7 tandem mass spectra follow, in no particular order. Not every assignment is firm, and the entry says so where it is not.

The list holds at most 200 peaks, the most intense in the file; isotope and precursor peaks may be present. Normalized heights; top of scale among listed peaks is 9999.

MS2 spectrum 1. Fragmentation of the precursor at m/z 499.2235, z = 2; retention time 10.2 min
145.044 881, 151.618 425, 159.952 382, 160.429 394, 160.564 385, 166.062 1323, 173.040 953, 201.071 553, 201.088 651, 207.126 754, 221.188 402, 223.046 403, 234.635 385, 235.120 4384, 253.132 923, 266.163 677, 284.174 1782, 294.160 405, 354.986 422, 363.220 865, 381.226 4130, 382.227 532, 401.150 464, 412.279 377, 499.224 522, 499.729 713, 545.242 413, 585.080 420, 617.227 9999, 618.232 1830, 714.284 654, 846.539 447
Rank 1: unassigned

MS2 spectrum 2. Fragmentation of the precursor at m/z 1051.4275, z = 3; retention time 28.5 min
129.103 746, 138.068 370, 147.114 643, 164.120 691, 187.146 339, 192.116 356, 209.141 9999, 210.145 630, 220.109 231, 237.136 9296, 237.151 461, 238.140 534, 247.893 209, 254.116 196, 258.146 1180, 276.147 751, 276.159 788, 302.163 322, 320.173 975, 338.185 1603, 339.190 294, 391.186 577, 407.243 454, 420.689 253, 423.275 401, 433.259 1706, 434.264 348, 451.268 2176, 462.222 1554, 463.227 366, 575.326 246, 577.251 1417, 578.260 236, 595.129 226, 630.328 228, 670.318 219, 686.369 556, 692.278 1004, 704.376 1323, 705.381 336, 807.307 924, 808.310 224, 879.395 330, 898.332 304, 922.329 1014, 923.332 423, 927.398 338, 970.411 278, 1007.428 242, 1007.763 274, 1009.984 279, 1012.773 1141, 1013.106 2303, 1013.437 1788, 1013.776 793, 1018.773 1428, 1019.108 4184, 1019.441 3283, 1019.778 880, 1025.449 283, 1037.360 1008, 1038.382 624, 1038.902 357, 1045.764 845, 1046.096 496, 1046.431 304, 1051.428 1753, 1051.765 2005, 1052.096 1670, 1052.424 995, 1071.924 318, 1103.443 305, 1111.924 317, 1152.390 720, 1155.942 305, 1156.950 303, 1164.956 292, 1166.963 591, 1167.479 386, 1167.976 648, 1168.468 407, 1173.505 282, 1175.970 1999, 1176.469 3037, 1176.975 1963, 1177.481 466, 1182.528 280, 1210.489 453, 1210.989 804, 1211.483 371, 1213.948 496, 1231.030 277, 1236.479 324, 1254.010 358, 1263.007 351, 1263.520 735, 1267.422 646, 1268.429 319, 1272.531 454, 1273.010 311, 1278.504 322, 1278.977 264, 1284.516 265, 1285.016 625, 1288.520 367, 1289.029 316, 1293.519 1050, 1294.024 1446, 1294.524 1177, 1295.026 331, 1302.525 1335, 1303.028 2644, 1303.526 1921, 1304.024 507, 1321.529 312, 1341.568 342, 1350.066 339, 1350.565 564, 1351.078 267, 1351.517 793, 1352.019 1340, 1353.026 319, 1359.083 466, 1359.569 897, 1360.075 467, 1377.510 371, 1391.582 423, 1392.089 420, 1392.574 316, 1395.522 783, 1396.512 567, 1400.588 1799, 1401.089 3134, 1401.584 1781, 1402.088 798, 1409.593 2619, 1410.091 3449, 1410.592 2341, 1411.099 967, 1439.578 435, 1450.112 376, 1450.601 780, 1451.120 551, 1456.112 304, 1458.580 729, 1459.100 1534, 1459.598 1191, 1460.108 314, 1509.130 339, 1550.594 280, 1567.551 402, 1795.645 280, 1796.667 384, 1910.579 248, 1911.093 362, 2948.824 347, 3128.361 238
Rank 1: HVTLPSS(+79.97)PRSNTPMGDKDDDDDDDADEK
Probability: 85%
Runners-up: HVTLPSSPRSNT(+79.97)PMGDKDDDDDDDADEK - 10%
The peaks do not settle the modification site.
Fragment annotation (first sequence):
y1-H2O: 129.103
y1: 147.114
a2: 209.141
a2 M+1: 210.145
b2: 237.136
b2 M+1: 238.140
y2-H2O: 258.146
y2: 276.159
b3-H2O: 320.173
b3: 338.185
b3 M+1: 339.190
y3: 391.186
a4: 423.275
b4-H2O: 433.259
b4-H2O M+1: 434.264
b4: 451.268
y4: 462.222
y4 M+1: 463.227
y5: 577.251
b12-H3PO4^2+: 630.328
b12-H2O^2+: 670.318
y6: 692.278
b7-H3PO4: 704.376
b7-H3PO4 M+1: 705.381
y7: 807.307
y7 M+1: 808.310
b16^2+: 879.395
y16^2+: 898.332
y8: 922.329
y8 M+1: 923.332
prec-H3PO4^3+: 1018.773
prec-H3PO4^3+ M+1: 1019.108
prec-H3PO4^3+ M+2: 1019.441
prec-H3PO4^3+ M+3: 1019.778
y9: 1037.360
prec-NH3^3+: 1045.764
prec-NH3^3+ M+1: 1046.096
prec-NH3^3+ M+2: 1046.431
prec^3+: 1051.428
prec^3+ M+1: 1051.765
prec^3+ M+2: 1052.096
prec^3+ M+3: 1052.424
y10: 1152.390
y21-H2O^2+: 1166.963
b21^2+: 1173.505
y21^2+: 1175.970
y21^2+ M+1: 1176.469
y21^2+ M+2: 1176.975
y21^2+ M+3: 1177.481
y22-H3PO4^2+: 1210.489
y22-H3PO4^2+ M+1: 1210.989
y22-H3PO4^2+ M+2: 1211.483
y23-H3PO4^2+: 1254.010
y11: 1267.422
y11 M+1: 1268.429
b23^2+: 1288.520
b23^2+ M+1: 1289.029
y24-H3PO4^2+: 1302.525
y24-H3PO4^2+ M+1: 1303.028
y24-H3PO4^2+ M+2: 1303.526
y24-H3PO4^2+ M+3: 1304.024
y24^2+: 1351.517
y24^2+ M+1: 1352.019
y12-H2O: 1377.510
y12: 1395.522
y26-H3PO4^2+: 1409.593
y26-H3PO4^2+ M+1: 1410.091
y26-H3PO4^2+ M+2: 1410.592
y26-H3PO4^2+ M+3: 1411.099
y26^2+: 1458.580
y14: 1567.551
y16: 1795.645

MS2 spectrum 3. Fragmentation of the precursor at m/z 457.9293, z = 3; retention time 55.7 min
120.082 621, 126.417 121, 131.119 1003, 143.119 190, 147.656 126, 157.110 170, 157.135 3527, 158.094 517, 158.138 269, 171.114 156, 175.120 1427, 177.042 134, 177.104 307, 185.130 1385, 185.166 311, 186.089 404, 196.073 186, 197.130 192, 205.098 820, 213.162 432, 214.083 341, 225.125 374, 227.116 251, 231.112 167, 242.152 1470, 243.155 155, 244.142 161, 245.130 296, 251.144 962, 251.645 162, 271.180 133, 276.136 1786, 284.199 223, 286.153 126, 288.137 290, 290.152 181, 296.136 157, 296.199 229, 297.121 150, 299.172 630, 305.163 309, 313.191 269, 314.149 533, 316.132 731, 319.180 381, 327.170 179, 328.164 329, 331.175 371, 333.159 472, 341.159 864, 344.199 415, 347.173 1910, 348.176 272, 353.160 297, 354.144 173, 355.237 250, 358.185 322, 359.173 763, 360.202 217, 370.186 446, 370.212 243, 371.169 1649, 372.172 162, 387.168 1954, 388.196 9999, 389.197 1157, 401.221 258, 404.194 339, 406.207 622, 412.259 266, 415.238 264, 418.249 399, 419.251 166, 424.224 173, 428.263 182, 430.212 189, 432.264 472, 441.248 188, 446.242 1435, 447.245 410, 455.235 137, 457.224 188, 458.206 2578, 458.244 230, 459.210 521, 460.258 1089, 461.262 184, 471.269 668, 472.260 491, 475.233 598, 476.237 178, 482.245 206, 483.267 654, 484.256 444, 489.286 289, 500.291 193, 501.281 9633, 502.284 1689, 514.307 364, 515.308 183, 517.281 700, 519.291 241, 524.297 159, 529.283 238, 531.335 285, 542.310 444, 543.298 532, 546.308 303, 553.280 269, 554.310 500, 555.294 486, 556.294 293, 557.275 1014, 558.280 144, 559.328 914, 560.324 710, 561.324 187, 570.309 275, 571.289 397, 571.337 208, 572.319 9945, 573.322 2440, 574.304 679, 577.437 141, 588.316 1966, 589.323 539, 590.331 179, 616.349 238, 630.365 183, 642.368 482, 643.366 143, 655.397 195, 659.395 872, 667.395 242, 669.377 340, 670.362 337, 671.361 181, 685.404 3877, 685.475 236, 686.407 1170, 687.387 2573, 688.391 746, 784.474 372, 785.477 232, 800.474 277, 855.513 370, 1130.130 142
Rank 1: no confident match

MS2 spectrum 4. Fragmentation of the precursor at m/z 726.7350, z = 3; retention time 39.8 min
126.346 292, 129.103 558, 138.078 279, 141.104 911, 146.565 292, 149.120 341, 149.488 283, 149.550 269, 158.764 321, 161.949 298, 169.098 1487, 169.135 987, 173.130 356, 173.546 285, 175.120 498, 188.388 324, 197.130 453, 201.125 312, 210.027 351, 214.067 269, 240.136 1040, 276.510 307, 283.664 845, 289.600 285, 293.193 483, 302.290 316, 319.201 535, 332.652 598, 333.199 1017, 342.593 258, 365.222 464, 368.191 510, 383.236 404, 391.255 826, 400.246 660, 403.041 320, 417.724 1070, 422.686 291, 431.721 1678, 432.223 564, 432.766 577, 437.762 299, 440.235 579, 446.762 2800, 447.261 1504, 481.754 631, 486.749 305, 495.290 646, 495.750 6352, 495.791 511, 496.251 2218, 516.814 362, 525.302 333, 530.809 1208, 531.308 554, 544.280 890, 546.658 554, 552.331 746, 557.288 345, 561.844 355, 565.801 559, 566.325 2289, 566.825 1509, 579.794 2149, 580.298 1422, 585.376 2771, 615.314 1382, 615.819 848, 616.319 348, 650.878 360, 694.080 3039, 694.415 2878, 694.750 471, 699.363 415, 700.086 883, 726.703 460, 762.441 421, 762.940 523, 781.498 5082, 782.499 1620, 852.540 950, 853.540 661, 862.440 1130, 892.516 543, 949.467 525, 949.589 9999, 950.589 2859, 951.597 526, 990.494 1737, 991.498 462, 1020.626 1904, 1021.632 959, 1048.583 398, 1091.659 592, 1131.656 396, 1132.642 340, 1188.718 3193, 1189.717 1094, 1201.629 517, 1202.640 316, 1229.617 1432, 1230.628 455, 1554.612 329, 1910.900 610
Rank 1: SRRPS(+79.97)VVQPAAPAPVPTIVR
Probability: 95%
Fragment annotation:
internal PA-CO: 141.104
internal PA: 169.098
internal PV-CO: 169.135
y1: 175.120
internal PV: 197.130
internal PAA: 240.136
b5-H3PO4^2+: 283.664
y5^2+: 293.193
b5^2+: 332.652
b6-H3PO4^2+: 333.199
internal PAPV: 365.222
y7^2+: 391.255
b3: 400.246
b7^2+: 431.721
b7^2+ M+1: 432.223
b8-H3PO4^2+: 446.762
b8-H3PO4^2+ M+1: 447.261
b8-H2O^2+: 486.749
b9-H3PO4^2+: 495.290
b8^2+: 495.750
b9-H3PO4^2+ M+1: 495.791
b8^2+ M+1: 496.251
b10-H3PO4^2+: 530.809
b10-H3PO4^2+ M+1: 531.308
b9^2+: 544.280
b5-H3PO4: 566.325
b10^2+: 579.794
b10^2+ M+1: 580.298
y5: 585.376
b11^2+: 615.314
b11^2+ M+1: 615.819
b11^2+ M+2: 616.319
prec-H3PO4^3+: 694.080
prec-H3PO4^3+ M+1: 694.415
prec-H3PO4^3+ M+2: 694.750
b13^2+: 699.363
y7: 781.498
y7 M+1: 782.499
y8: 852.540
y8 M+1: 853.540
b7: 862.440
b8-H3PO4: 892.516
y9: 949.589
y9 M+1: 950.589
y9 M+2: 951.597
b8: 990.494
b8 M+1: 991.498
y10: 1020.626
y10 M+1: 1021.632
y11: 1091.659
b11-H3PO4: 1131.656
y12: 1188.718
y12 M+1: 1189.717
a11: 1201.629
a11 M+1: 1202.640
b11: 1229.617
b11 M+1: 1230.628

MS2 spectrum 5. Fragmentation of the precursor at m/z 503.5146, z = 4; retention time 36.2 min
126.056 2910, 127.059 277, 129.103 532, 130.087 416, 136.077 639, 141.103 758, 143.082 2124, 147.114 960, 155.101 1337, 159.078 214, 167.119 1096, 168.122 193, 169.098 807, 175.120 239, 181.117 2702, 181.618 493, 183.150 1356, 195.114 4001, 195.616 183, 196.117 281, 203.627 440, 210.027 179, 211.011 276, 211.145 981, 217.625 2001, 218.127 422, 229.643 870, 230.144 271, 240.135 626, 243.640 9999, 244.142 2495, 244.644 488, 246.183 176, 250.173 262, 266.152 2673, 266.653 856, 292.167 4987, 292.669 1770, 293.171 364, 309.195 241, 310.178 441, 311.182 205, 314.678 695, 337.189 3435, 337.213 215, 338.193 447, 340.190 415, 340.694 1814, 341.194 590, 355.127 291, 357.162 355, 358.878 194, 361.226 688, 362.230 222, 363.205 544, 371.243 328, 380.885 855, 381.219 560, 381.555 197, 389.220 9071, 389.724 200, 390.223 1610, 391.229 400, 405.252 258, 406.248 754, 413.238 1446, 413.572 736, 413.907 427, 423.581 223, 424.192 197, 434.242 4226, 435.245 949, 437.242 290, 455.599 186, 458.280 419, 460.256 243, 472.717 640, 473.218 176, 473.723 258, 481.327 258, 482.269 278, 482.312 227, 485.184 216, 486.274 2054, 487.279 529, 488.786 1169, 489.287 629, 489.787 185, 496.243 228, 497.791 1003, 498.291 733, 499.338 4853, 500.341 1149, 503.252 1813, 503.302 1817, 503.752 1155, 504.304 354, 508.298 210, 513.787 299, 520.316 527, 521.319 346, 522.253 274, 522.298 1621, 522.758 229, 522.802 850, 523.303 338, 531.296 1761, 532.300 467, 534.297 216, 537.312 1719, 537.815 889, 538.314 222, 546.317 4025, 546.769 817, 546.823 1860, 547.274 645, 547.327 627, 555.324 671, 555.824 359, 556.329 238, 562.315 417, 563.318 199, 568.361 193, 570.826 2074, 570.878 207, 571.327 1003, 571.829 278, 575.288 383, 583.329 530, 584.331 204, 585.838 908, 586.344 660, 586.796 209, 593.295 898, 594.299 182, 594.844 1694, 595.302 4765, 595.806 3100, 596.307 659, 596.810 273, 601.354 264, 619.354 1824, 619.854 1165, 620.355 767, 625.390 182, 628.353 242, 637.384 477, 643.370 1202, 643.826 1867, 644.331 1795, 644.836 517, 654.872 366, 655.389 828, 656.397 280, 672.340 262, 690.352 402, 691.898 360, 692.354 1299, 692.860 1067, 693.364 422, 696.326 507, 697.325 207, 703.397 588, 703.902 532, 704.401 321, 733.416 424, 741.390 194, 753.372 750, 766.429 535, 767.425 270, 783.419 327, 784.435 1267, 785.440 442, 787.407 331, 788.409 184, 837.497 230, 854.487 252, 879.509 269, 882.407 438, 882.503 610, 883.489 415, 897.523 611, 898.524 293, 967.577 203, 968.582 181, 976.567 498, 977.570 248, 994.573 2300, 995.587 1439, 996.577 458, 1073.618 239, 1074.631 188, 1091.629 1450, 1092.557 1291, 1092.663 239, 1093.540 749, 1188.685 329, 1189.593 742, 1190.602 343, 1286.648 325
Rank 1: AAPPPPPPPPPLESS(+79.97)PRVK
Probability: 70%
Runners-up: AAPPPPPPPPPLES(+79.97)SPRVK - 30%
The peaks do not settle the modification site.
Fragment annotation (first sequence):
y1-H2O: 129.103
y1-NH3: 130.087
b2: 143.082
y1: 147.114
y4^3+: 167.119
b3: 240.135
y2: 246.183
y4^2+: 250.173
internal APP: 266.152
internal PPP: 292.167
internal PPP M+1: 293.171
a4: 309.195
b4: 337.189
b4 M+1: 338.193
internal PLE: 340.190
internal APPP: 363.205
internal PPPP: 389.220
internal PPPP M+1: 390.223
internal PPPP M+2: 391.229
internal PPPL: 405.252
a5: 406.248
b5: 434.242
b5 M+1: 435.245
internal PPLE: 437.242
y4-H2O: 481.327
y4-NH3: 482.312
internal PPPPP: 486.274
internal PPPPP M+1: 487.279
y9-H3PO4^2+: 497.791
y9-H3PO4^2+ M+1: 498.291
y4: 499.338
y4 M+1: 500.341
a6: 503.302
a6 M+1: 504.304
b6: 531.296
b6 M+1: 532.300
internal PPPLE: 534.297
y10-H3PO4^2+: 546.317
y9^2+: 546.769
y10-H3PO4^2+ M+1: 546.823
y9^2+ M+1: 547.274
y10-H3PO4^2+ M+2: 547.327
y5-H3PO4: 568.361
internal PPPPPP: 583.329
internal PPPPPP M+1: 584.331
y10-NH3^2+: 586.796
y11-H3PO4^2+: 594.844
y10^2+: 595.302
y10^2+ M+1: 595.806
y10^2+ M+2: 596.307
y10^2+ M+3: 596.810
b7: 628.353
y12-H3PO4^2+: 643.370
y11^2+: 643.826
y11^2+ M+1: 644.331
y11^2+ M+2: 644.836
y6-H3PO4: 655.389
y6-H3PO4 M+1: 656.397
y13-H3PO4^2+: 691.898
y12^2+: 692.354
y12^2+ M+1: 692.860
y12^2+ M+2: 693.364
y6: 753.372
y7-H3PO4: 784.435
y7-H3PO4 M+1: 785.440
y7: 882.407
y8-H3PO4: 897.523
y8-H3PO4 M+1: 898.524
y9-H3PO4: 994.573
y10-H3PO4: 1091.629
y9: 1092.557
y11-H3PO4: 1188.685
y10: 1189.593
y10 M+1: 1190.602
y11: 1286.648

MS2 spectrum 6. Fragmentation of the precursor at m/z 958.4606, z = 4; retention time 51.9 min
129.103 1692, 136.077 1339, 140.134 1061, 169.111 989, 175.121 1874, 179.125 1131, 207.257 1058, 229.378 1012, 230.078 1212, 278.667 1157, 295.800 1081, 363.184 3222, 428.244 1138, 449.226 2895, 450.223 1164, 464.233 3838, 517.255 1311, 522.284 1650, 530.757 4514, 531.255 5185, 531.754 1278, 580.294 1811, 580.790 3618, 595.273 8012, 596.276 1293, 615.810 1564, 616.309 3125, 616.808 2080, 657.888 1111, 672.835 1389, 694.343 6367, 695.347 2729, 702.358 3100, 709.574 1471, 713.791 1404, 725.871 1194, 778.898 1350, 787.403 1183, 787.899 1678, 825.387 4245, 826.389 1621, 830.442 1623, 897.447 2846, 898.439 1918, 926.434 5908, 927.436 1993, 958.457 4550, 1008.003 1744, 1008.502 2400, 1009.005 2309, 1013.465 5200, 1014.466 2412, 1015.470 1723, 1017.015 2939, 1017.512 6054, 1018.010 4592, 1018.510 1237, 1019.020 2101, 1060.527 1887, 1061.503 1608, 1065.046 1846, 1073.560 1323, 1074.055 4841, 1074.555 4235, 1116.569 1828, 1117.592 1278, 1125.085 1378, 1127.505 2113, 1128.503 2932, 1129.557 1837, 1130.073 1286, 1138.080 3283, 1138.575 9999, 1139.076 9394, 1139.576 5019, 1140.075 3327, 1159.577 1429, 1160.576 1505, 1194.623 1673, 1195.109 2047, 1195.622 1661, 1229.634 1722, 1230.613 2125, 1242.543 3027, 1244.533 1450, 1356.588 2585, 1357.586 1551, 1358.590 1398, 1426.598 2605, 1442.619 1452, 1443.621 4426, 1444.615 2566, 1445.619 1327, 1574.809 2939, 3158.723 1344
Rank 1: HRLNSTGMYVANTKPGGFTIEISNN(+0.98)NSTMVMTGMR
Probability: 45%
Runners-up: HRLNSTGMYVANTKPGGFTIEISNNN(+0.98)STMVMTGMR - 45%; HRLNSTGMYVANTKPGGFTIEISN(+0.98)NNSTMVMTGMR - 5%
The peaks do not settle the modification site.
Fragment annotation (first sequence):
imm. Y: 136.077
y1: 175.121
internal NN(+0.98): 230.078
y3: 363.184
b8^2+: 449.226
y4: 464.233
b9^2+: 530.757
b9^2+ M+1: 531.255
b9^2+ M+2: 531.754
b10^2+: 580.294
y5: 595.273
y5 M+1: 596.276
b11^2+: 615.810
b12^2+: 672.835
y6: 694.343
y6 M+1: 695.347
y13-NH3^2+: 713.791
b14-NH3^2+: 778.898
b14^2+: 787.403
b14^2+ M+1: 787.899
y7: 825.387
y7 M+1: 826.389
b8: 897.447
y8: 926.434
y8 M+1: 927.436
b19-H2O^2+: 1008.003
b19-NH3^2+: 1008.502
b19-NH3^2+ M+1: 1009.005
y9: 1013.465
y9 M+1: 1014.466
y9 M+2: 1015.470
b19^2+: 1017.015
b19^2+ M+1: 1017.512
b19^2+ M+2: 1018.010
b19^2+ M+3: 1018.510
b20-NH3^2+: 1065.046
b20^2+: 1073.560
y10: 1127.505
y10 M+1: 1128.503
b21-NH3^2+: 1129.557
b21^2+: 1138.080
b10: 1159.577
b10 M+1: 1160.576
b22^2+: 1194.623
b23-NH3^2+: 1229.634
b11: 1230.613
y11: 1242.543
y12: 1356.588
y12 M+1: 1357.586
y12 M+2: 1358.590
y13-NH3: 1426.598
y13: 1443.621
y13 M+1: 1444.615
y13 M+2: 1445.619

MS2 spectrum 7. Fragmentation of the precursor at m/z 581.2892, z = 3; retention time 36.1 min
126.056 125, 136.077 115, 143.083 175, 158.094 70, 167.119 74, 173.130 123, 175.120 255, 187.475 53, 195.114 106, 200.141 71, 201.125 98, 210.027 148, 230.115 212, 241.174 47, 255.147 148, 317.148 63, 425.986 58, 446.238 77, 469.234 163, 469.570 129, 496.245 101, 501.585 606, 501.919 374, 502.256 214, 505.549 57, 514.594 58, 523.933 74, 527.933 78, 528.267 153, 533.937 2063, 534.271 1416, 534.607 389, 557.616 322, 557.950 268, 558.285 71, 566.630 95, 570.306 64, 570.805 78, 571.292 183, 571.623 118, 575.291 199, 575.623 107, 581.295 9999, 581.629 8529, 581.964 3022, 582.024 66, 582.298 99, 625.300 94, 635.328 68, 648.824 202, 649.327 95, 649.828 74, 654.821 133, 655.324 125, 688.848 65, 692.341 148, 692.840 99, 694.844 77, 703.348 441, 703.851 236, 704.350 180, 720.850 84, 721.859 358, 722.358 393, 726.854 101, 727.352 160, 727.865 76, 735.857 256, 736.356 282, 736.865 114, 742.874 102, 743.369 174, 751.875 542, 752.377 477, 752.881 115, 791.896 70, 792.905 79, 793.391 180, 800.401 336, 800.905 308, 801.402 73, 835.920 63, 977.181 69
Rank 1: AAPPPPPPPPPLESSPR + a calcium ion in place of two protons (+37.947 Da) (site open)
Probability: 40%
Fragment annotation:
b2: 143.083
y1-NH3: 158.094
y1: 175.120
y2-NH3: 255.147
y4: 446.238
y14^3+: 501.585
y14^3+ M+1: 501.919
y14^3+ M+2: 502.256
y15^3+: 533.937
y15^3+ M+1: 534.271
y15^3+ M+2: 534.607
y16^3+: 557.616
y16^3+ M+1: 557.950
y16^3+ M+2: 558.285
prec-H2O^3+: 575.291
prec-H2O^3+ M+1: 575.623
prec^3+: 581.295
prec^3+ M+1: 581.629
prec^3+ M+2: 581.964
prec^3+ M+3: 582.298
y12^2+: 654.821
y12^2+ M+1: 655.324
y13^2+: 703.348
y13^2+ M+1: 703.851
y13^2+ M+2: 704.350
y14-H2O^2+: 742.874
y14-NH3^2+: 743.369
y14^2+: 751.875
y14^2+ M+1: 752.377
y14^2+ M+2: 752.881
y15^2+: 800.401
y15^2+ M+1: 800.905
y15^2+ M+2: 801.402
y16^2+: 835.920

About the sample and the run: The enzyme used for digestion was trypsin. MS instrument: Orbitrap Exploris 480 | fragmentation: HCD.